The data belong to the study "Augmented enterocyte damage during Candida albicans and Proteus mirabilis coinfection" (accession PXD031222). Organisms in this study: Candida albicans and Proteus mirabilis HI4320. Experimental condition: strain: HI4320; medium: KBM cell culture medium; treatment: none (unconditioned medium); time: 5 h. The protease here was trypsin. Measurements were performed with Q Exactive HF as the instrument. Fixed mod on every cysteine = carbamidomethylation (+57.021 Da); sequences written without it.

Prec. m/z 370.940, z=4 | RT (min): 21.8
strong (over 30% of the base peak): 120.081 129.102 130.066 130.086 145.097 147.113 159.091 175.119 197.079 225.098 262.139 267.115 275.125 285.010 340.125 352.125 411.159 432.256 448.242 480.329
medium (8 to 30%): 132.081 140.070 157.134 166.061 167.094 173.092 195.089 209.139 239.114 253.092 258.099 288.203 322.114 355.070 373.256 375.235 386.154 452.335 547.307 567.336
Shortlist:
1. SHDALTATHVSVDK (0.99)
Modified residues: none | Chemical formula: C62H101N19O23 | Intensity explained: 37% | Bond coverage: 7 of 13 | From protein: Large ribosomal subunit protein bL32 (rpmF, B4ETC5) | Neutral mass: 1479.731 Da | Residues the ladder does not order: S1-H2, L5-H9, S11-V12
Fragment matches:
129.102,y1-H2O
130.086,y1-NH3
147.113,y1
197.079,b4-H2O²⁺
225.098,b2
262.139,y2
322.114,b3-H2O
340.125,b3
411.159,b4
448.242,y4
547.307,y5